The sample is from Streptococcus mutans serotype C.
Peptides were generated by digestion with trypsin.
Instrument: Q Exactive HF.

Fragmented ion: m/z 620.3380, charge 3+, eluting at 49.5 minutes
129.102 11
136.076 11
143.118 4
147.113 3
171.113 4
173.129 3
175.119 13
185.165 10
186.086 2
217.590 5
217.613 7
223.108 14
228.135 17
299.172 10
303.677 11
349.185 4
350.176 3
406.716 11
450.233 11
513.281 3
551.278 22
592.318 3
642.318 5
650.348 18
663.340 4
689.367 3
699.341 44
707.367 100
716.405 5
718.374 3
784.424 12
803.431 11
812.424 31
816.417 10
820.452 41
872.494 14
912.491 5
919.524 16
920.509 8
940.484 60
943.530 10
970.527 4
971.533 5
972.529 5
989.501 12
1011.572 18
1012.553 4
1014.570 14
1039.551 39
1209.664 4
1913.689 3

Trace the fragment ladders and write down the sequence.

The precursor's neutral mass is 1857.992 Da, given m/z 620.3380 and charge 3+.

y series | from C-terminus | start H2O + H+ (19.018):
y1 175.119: +156.101 = R
y3 349.185: +174.066 = tentatively S + S
y4 450.233: +101.048 = T
y5 551.278: +101.045 = T
y6 650.348: +99.070 = V
y7 707.367: +57.019 = G
y8 820.452: +113.085 = L/I
y9 919.524: +99.072 = V
Subtracting the last y ion from MH+: 939.48 = residues left unassigned

Reading the b ions from the N-terminus, with a proton (1.007) as the start:
b ion 513.281: +512.274 = residues left unassigned
b ion 642.318: +129.037 = E
b ion 699.341: +57.023 = G
b ion 812.424: +113.083 = L/I
b ion 940.484: +128.060 = Q
b ion 1039.551: +99.067 = V
b ion 1209.664: +170.113 = a gap (could be A + V, or G + L/I, in either order)

Together the steps give [512.274]EGLQVLGVTT[174.066]R, with each open stretch written as its mass. L is written for L/I.

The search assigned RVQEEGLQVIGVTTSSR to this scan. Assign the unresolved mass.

512.274 Da is RVQE, whose residues add up to 512.271.
174.066 Da is SS, whose residues add up to 174.064.
The peptide's calculated mass is 1857.991 Da.

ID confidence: near certain
What each peak is: 175.119 = y1, 349.185 = y3, 450.233 = y4, 551.278 = y5, 650.348 = y6, 707.367 = y7, 820.452 = y8, 919.524 = y9, 513.281 = b4, 642.318 = b5, 699.341 = b6, 350.176 = b6^2, 812.424 = b7, 406.716 = b7^2, 940.484 = b8, 1039.551 = b9, 1209.664 = b11, 689.367 = y7-18, 803.431 = y8-17, 912.491 = a8, 143.118 = int GL-28, 171.113 = int GL, 228.135 = int VQ, 299.172 = int GLQ